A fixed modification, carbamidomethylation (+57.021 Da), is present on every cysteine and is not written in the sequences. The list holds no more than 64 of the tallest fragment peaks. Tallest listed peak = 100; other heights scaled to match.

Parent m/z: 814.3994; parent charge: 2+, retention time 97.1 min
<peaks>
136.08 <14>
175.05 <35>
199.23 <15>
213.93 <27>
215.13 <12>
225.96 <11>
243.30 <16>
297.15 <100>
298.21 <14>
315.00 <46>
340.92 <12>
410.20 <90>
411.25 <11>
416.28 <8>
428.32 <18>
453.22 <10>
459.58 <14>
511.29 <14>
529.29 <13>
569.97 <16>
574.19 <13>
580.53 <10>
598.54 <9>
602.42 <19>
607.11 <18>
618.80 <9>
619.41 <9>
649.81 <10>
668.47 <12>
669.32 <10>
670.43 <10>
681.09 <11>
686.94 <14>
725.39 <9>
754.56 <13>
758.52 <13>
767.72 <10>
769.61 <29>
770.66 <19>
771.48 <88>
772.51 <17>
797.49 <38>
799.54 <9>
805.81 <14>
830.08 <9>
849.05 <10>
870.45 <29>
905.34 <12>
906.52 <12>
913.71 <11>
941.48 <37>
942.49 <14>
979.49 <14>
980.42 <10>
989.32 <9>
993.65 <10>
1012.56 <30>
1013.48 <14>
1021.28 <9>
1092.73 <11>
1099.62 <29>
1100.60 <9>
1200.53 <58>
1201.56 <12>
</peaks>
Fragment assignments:
mz,ion
175.05,y(1)
668.47,y(4)
769.61,y(5)
870.45,y(6)
941.48,y(7)
1012.56,y(8)
1099.62,y(9)
1200.53,y(10)
315.00,b(3)
428.32,b(4)
529.29,b(5)
758.52,b(8)
297.15,b(3)-H2O
410.20,b(4)-H2O
511.29,b(5)-H2O
411.25,b(4)-H2O iso1
770.66,y(5) iso1
1013.48,y(8) iso1
1100.60,y(9) iso1
1201.56,y(10) iso1
Proposed peptide: (carb)-GITITSAATTCFWR
Assignment confidence: 85%
Other candidates: something else - 15%
PTMs: carbamylation on the N-terminus | Molecular formula: C71H110N20O22S | Monoisotopic mass: 1626.7824 Da | Precursor mass error: +1.1 ppm | Explained intensity: 49% | Protein's organism: Methylorubrum extorquens

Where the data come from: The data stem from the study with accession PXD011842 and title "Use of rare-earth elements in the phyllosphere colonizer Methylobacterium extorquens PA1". Origin (species): Methylorubrum extorquens PA1. Peptides were generated by digestion with trypsin. Spectra were recorded on Orbitrap Fusion using HCD fragmentation. The fragment scans are low resolution (about ±0.5 m/z).